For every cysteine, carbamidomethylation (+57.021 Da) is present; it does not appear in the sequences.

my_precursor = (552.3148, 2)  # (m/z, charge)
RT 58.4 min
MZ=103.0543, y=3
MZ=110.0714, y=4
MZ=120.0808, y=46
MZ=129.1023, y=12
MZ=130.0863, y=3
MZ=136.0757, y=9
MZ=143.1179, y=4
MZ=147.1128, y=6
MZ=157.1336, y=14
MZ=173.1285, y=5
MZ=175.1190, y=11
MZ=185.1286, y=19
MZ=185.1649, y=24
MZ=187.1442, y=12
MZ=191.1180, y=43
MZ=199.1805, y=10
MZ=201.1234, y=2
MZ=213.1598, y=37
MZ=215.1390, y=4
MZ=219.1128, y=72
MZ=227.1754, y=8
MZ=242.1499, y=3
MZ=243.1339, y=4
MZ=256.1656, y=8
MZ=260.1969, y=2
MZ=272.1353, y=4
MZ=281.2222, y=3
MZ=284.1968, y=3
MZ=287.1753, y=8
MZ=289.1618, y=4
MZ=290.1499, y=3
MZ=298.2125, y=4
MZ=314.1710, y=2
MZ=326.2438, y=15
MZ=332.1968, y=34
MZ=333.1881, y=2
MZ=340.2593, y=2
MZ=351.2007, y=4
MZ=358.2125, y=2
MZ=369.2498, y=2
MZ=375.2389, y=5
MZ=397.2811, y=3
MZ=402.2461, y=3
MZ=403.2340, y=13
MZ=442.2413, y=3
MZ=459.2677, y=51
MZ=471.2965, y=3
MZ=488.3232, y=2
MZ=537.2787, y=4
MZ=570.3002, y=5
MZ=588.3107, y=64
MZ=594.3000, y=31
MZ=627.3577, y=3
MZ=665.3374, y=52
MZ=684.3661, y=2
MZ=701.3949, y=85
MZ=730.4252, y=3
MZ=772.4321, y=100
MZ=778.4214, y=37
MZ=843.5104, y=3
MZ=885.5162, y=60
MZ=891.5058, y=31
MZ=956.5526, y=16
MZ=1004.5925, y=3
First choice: FALALEGLNR
Confidence: very strong, 99%
Mods: none; Precursor error: +1.4 ppm; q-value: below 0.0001; Precursor neutral mass: 1102.615 Da
Matched peaks:
* 120.0808 = F immonium
* 157.1336 = int. AL-CO
* 175.1190 = y1
* 185.1286 = int. AL
* 191.1180 = a2
* 215.1390 = int. LE-CO
* 219.1128 = b2
* 243.1339 = int. LE
* 256.1656 = int. ALA
* 272.1353 = y2-NH3
* 289.1618 = y2
* 298.2125 = int. LAL
* 314.1710 = int. ALE
* 332.1968 = b3
* 351.2007 = y6^2
* 369.2498 = int. ALAL
* 375.2389 = a4
* 402.2461 = y3
* 403.2340 = b4
* 442.2413 = y4-NH3
* 459.2677 = y4
* 570.3002 = y5-H2O
* 588.3107 = y5
* 684.3661 = b7-H2O
* 701.3949 = y6
* 772.4321 = y7
* 885.5162 = y8
* 956.5526 = y9
Another precursor seems to contribute: VLLLAGGFGTR, charge 2, m/z 552.33; its peaks: b2 213.1598, b3 326.2438, y3 333.1881, y5 537.2787, y6 594.3000, y7 665.3374, y8 778.4214, y9 891.5058, y10 1004.5925

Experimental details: Organisms in this study: Sulfurospirillum multivorans and Sulfurospirillum cavolei NBRC 109482. Experimental condition: material: cells; extract: crude extract, short SDS gel cleanup. Protease: trypsin. The peptide ions were fragmented by HCD; the mass spectrometer was Orbitrap Fusion.